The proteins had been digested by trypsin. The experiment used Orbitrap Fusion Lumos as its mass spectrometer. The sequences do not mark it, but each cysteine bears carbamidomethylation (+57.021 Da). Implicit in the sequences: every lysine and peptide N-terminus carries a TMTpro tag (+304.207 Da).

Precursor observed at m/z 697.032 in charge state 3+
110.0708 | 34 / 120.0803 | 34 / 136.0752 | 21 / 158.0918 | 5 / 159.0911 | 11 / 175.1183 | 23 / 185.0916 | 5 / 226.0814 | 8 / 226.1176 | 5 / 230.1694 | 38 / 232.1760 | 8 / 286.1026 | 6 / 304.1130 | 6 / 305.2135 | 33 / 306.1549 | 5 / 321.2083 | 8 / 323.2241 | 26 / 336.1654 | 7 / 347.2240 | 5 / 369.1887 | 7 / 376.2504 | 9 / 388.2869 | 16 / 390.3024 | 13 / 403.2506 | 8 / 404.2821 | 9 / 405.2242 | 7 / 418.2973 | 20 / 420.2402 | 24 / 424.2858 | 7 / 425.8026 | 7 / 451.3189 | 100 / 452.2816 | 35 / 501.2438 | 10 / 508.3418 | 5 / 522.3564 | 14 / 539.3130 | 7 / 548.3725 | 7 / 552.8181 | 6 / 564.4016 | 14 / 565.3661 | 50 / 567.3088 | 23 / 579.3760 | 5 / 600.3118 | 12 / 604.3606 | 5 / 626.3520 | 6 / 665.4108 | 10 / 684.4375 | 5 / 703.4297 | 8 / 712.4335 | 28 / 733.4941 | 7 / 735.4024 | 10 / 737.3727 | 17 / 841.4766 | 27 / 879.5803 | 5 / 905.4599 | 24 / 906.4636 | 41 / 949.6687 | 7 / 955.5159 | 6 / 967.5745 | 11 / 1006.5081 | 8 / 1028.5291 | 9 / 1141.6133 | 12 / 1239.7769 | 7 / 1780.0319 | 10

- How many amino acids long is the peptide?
  Length: 14 residues.

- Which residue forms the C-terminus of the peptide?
  Arginine (R).

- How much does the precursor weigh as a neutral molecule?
  A neutral mass of 2088.074 Da follows from (m/z − 1.00728) × 3.

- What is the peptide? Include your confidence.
  1) FLFENQTPAHVYYR: 99%

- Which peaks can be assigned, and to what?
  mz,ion
565.3661,b2
452.2816,b1
120.0803,F immonium
110.0708,H immonium
305.2135,tag ion
712.4335,b3
841.4766,b4
905.4599,y7
175.1183,y1
136.0752,Y immonium
737.3727,y5
600.3118,y4
501.2438,y3
1006.5081,y8
405.2242,int(PAHV)
424.2858,a1
369.1887,y5 2+
955.5159,b5
158.0918,y1-NH3
306.1549,int(PAH)
684.4375,a3

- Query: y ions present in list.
  y1, y3, y4, y5, y7 and y8.

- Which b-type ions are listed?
  b1, b2, b3, b4 and b5.